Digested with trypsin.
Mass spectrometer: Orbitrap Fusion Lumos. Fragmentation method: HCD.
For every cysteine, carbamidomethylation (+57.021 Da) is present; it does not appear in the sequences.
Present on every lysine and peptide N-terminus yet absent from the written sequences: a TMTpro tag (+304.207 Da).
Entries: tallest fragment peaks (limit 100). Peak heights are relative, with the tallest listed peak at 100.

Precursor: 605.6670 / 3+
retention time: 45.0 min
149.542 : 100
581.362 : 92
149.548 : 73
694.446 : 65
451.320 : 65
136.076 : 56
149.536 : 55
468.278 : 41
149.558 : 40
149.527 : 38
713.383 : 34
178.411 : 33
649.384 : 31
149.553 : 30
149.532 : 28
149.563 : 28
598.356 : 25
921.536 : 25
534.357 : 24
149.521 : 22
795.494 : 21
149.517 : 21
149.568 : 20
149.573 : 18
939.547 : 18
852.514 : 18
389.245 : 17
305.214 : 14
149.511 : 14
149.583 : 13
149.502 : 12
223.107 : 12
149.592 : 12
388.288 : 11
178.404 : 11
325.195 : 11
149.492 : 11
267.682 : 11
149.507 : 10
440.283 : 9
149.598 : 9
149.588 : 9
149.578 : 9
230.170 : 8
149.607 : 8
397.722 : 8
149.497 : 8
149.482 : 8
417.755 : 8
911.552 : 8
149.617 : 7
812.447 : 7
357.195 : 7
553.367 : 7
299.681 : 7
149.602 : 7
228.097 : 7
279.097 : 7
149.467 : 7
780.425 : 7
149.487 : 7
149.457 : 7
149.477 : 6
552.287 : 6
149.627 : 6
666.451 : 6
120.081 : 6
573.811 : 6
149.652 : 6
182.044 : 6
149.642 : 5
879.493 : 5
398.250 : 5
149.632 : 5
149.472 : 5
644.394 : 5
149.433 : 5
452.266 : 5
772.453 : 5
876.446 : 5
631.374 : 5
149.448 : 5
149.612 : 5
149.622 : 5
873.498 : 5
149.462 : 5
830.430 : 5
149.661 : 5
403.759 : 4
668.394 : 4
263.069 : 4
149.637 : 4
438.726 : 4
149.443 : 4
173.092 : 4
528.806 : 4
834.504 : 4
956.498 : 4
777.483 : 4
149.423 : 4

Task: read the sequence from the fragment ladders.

A neutral mass of 1813.979 Da follows from the precursor at m/z 605.6670 with charge 3+.

Take water plus a proton (19.018) as the start and read the y series from the C-terminus:
y1 451.320: +432.302 = K(+304.21)
y2 598.356: +147.036 = M(+15.99)
y3 713.383: +115.027 = D
y4 876.446: +163.063 = Y
Mass difference, last y ion to MH+: 938.54 = residues not identified by this step

Starting from a proton (1.007), the b series reads from the N-terminus:
b1 468.278: +467.271 = Y with the terminal +304.21
b2 581.362: +113.084 = L/I
b3 694.446: +113.084 = L/I
b4 795.494: +101.048 = T
b5 852.514: +57.020 = G
b6 939.547: +87.033 = S

Matched peptide: YLLTGSYDM[+15.9949]K. Calculated mass: 1813.978 Da. Caveat: nothing in these steps tells L from I.

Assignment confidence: 99%
Matched peaks: 136.076: imm Y; 267.682: y(2)-CH4SO^2; 299.681: y(2)^2; 305.214: whole tag; 325.195: y(3)-CH4SO^2; 357.195: y(3)^2; 438.726: y(4)^2; 440.283: a(1); 451.320: y(1); 468.278: b(1); 534.357: y(2)-CH4SO; 553.367: a(2); 581.362: b(2); 598.356: y(2); 649.384: y(3)-CH4SO; 666.451: a(3); 694.446: b(3); 713.383: y(3); 777.483: b(4)-H2O; 795.494: b(4); 812.447: y(4)-CH4SO; 834.504: b(5)-H2O; 852.514: b(5); 876.446: y(4); 911.552: a(6); 921.536: b(6)-H2O; 939.547: b(6); 956.498: y(6)-CH4SO